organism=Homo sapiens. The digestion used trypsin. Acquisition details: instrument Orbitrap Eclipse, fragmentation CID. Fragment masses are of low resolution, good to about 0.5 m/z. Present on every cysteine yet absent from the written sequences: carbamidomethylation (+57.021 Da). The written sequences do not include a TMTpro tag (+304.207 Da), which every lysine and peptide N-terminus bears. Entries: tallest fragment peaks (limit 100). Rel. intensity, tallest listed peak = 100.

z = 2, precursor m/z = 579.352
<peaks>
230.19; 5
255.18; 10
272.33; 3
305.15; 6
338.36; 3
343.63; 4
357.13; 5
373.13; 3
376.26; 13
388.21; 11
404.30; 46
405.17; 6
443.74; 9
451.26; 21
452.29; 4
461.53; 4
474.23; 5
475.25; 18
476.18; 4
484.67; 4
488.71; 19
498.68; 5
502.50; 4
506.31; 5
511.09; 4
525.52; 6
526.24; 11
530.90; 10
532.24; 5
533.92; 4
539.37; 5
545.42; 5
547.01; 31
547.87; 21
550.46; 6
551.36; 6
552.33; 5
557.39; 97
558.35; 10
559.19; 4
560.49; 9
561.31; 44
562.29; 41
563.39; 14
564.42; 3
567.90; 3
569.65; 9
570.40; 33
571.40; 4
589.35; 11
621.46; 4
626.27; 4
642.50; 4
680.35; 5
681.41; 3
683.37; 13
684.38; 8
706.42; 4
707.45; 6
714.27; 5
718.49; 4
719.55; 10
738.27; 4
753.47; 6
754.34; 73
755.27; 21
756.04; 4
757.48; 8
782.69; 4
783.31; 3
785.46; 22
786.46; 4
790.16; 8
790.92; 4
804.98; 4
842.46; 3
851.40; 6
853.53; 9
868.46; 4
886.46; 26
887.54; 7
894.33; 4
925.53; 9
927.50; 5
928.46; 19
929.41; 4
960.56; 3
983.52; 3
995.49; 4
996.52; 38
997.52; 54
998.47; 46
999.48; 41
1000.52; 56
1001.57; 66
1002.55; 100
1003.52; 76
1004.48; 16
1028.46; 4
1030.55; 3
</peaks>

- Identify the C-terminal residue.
  R, that is, arginine.

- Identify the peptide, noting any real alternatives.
  VAGGPVTPR
Match probability: 0.99

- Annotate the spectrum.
  y3+ (373.13) | y6+ (626.27) | y7+ (683.37) | y8+ (754.34) | b1+ (404.30) | b2+ (475.25) | b3+ (532.24) | b4+ (589.35) | b6+ (785.46) | b7+ (886.46) | b8+ (983.52) | y2-NH3+ (255.18) | y5-H2O+ (551.36) | b7-H2O+ (868.46) | a1+ (376.26) | p-H2O++ (570.40) | b1+ isotope (405.17) | b2+ isotope (476.18) | y8+ isotope (755.27) | b6+ isotope (786.46) | b7+ isotope (887.54)

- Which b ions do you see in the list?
  b1, b2, b3, b4, b6, b7 and b8.

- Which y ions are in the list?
  y3, y6, y7 and y8.

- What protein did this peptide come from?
  Retinal rod rhodopsin-sensitive cGMP 3',5'-cyclic phosphodiesterase subunit gamma (PDE6G, P18545), residues 16 to 24.

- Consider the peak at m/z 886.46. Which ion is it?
  Identity of m/z 886.46: b7+ - the first 7 residues (VAGGPVT), charge 1+.